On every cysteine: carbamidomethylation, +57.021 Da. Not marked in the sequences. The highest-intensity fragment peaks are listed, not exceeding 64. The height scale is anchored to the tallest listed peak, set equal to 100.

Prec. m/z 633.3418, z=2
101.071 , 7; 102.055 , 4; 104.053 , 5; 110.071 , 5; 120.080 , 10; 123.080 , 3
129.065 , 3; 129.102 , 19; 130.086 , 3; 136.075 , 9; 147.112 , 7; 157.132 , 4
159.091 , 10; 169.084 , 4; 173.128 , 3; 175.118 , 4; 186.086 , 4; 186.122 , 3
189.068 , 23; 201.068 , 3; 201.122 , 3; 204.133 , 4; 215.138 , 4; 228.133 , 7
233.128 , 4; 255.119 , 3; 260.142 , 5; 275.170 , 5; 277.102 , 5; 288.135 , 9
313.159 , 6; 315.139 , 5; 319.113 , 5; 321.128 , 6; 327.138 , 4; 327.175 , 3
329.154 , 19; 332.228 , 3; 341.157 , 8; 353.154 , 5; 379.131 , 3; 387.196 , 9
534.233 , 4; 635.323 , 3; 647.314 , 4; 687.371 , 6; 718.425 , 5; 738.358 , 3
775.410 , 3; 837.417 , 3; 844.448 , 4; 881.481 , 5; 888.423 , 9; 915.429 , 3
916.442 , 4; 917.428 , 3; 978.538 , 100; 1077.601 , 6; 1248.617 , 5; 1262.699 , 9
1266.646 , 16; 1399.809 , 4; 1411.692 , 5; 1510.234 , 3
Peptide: MGVPYCIIKGK (firm)
Mods: only the fixed ones; Chemical formula: C57H96N14O14S2; Calculated monoisotopic mass: 1264.6672 Da; Cleavages seen: 7 of 10; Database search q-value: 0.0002
Fragment matches:
101.071 , 7 "unassigned"; 102.055 , 4 "unassigned"; 104.053 , 5 "imm. M"; 110.071 , 5 "unassigned"; 120.080 , 10 "unassigned"; 123.080 , 3 "unassigned"
129.065 , 3 "unassigned"; 129.102 , 19 "y1-H2O"; 130.086 , 3 "y1-NH3"; 136.075 , 9 "imm. Y"; 147.112 , 7 "y1"; 157.132 , 4 "unassigned"
159.091 , 10 "unassigned"; 169.084 , 4 "unassigned"; 173.128 , 3 "unassigned"; 175.118 , 4 "unassigned"; 186.086 , 4 "unassigned"; 186.122 , 3 "y2-H2O"
189.068 , 23 "b2"; 201.068 , 3 "unassigned"; 201.122 , 3 "unassigned"; 204.133 , 4 "y2"; 215.138 , 4 "unassigned"; 228.133 , 7 "unassigned"
233.128 , 4 "unassigned"; 255.119 , 3 "unassigned"; 260.142 , 5 "a3"; 275.170 , 5 "unassigned"; 277.102 , 5 "unassigned"; 288.135 , 9 "b3"
313.159 , 6 "unassigned"; 315.139 , 5 "unassigned"; 319.113 , 5 "unassigned"; 321.128 , 6 "unassigned"; 327.138 , 4 "unassigned"; 327.175 , 3 "unassigned"
329.154 , 19 "unassigned"; 332.228 , 3 "y3"; 341.157 , 8 "unassigned"; 353.154 , 5 "unassigned"; 379.131 , 3 "unassigned"; 387.196 , 9 "unassigned"
534.233 , 4 "internal PYCI"; 635.323 , 3 "unassigned"; 647.314 , 4 "internal PYCII"; 687.371 , 6 "unassigned"; 718.425 , 5 "y6"; 738.358 , 3 "unassigned"
775.410 , 3 "internal PYCIIK"; 837.417 , 3 "unassigned"; 844.448 , 4 "unassigned"; 881.481 , 5 "y7"; 888.423 , 9 "unassigned"; 915.429 , 3 "unassigned"
916.442 , 4 "b8-H2O"; 917.428 , 3 "unassigned"; 978.538 , 100 "y8"; 1077.601 , 6 "y9"; 1248.617 , 5 "unassigned"; 1262.699 , 9 "unassigned"
1266.646 , 16 "unassigned"; 1399.809 , 4 "unassigned"; 1411.692 , 5 "unassigned"; 1510.234 , 3 "unassigned"

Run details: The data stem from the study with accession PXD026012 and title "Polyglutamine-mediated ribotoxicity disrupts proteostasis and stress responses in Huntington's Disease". Species in the dataset: Homo sapiens and Mus musculus. Sample details: method: HCD, Orbitrap MS/MS peak list (MaxQuant). Digested with trypsin. Note that fragments of known charge are reported as if singly charged.